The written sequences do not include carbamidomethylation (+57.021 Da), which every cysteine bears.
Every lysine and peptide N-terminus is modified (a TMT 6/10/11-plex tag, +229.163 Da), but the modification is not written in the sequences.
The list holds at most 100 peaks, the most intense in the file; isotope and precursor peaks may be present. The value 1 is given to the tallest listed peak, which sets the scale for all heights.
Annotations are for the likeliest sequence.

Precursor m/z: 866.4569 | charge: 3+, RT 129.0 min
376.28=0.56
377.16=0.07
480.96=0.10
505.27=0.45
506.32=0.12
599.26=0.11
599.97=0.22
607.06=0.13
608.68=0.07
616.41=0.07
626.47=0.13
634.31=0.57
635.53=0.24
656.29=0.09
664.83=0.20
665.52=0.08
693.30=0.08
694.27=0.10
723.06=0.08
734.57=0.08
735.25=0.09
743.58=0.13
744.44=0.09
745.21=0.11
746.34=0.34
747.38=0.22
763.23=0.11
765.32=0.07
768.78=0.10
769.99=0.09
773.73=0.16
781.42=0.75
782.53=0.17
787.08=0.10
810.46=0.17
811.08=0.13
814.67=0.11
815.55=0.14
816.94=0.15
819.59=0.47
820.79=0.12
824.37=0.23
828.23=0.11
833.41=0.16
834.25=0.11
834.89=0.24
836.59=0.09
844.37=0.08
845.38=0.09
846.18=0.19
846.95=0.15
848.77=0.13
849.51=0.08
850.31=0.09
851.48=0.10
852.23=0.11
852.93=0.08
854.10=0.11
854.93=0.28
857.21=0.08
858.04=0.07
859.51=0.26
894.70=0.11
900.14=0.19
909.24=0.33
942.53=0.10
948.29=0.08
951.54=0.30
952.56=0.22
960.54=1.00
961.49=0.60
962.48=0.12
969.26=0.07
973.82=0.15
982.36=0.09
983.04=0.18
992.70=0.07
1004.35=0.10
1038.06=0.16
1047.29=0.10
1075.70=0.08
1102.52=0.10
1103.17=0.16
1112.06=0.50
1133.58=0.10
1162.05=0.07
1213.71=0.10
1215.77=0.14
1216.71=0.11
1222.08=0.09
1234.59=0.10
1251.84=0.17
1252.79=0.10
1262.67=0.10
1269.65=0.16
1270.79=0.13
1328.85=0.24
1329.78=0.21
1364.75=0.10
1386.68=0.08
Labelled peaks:
ion	m/z
b7	960.54
y4	781.42
b7 isotope	961.49
y3	634.31
y1	376.28
y13++	819.59
y2	505.27
b5	746.34
b16++	909.24
y6	951.54
b6	859.51
y6 isotope	952.56
b11++	664.83
b16-H2O++	900.14
y4 isotope	782.53
y9	1269.65
y9 isotope	1270.79
y2 isotope	506.32
b18++	1047.29
b7-H2O	942.53
b12++	693.30
y3-H2O	616.41
b10++	608.68
y1 isotope	377.16
Peptide: TSVNDITPSALGTCGLFEEK (prob. 99%)
PTMs: only the fixed ones
Molecular formula: C107[13C]8H187N25[15N]2O38S
Mass error: +1.1 ppm
Explained intensity: 43%
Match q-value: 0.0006
Source protein: T-complex protein 1 subunit eta (PAPYR_10108, A0ABQ8U6R9)
Residues: 310-329
Organism: Paratrimastix pyriformis
Residues whose order the peaks leave open: T1-D5, P8-A10, T13-C14, G15-L16

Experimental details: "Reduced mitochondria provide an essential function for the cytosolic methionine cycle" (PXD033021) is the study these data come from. The biological material was derived from Paratrimastix pyriformis. Experimental condition: material: cells; tmt channels: differential centrifugation subcellular fractions (LOPIT). The digesting enzyme was trypsin. Run on Orbitrap Fusion, fragmented with CID. The fragment scans are low resolution (about ±0.5 m/z).